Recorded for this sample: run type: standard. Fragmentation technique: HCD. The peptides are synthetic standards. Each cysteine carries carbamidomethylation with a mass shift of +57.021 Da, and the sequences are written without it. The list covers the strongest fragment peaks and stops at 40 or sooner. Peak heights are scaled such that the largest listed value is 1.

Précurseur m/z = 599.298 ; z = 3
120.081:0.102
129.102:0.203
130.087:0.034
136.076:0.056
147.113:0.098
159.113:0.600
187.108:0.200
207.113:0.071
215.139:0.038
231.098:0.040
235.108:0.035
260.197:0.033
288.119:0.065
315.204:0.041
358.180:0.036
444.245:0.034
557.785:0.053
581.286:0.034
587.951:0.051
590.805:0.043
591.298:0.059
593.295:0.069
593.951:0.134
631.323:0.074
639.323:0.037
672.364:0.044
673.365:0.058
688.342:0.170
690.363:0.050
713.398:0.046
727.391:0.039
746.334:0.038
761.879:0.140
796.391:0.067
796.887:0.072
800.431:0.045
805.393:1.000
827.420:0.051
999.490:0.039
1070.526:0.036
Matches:
1. SVSFNFSTVHKSCPAK 99%
Modified residues: only the fixed ones; Formula: C79H122N22O24S; Order not fixed by the main ion series: S1-V2, S7-V9, K11-C13, P14-A15
Assigned peaks:
120.081:0.102 "immonium F"
129.102:0.203 "y1-H2O+"
130.087:0.034 "y1-NH3+"
136.076:0.056 "n/a"
147.113:0.098 "y1+"
159.113:0.600 "a2+"
187.108:0.200 "b2+"
207.113:0.071 "SF-CO internal"
215.139:0.038 "n/a"
231.098:0.040 "n/a"
235.108:0.035 "SF internal"
260.197:0.033 "n/a"
288.119:0.065 "n/a"
315.204:0.041 "y3+"
358.180:0.036 "n/a"
444.245:0.034 "n/a"
557.785:0.053 "y10++"
581.286:0.034 "n/a"
587.951:0.051 "n/a"
590.805:0.043 "n/a"
591.298:0.059 "n/a"
593.295:0.069 "precursor-H2O+++"
593.951:0.134 "n/a"
631.323:0.074 "y11++"
639.323:0.037 "n/a"
672.364:0.044 "n/a"
673.365:0.058 "n/a"
688.342:0.170 "y12++"
690.363:0.050 "y6+"
713.398:0.046 "n/a"
727.391:0.039 "n/a"
746.334:0.038 "n/a"
761.879:0.140 "y13++"
796.391:0.067 "y14-H2O++"
796.887:0.072 "y14-NH3++"
800.431:0.045 "n/a"
805.393:1.000 "y14++"
827.420:0.051 "y7+"
999.490:0.039 "n/a"
1070.526:0.036 "n/a"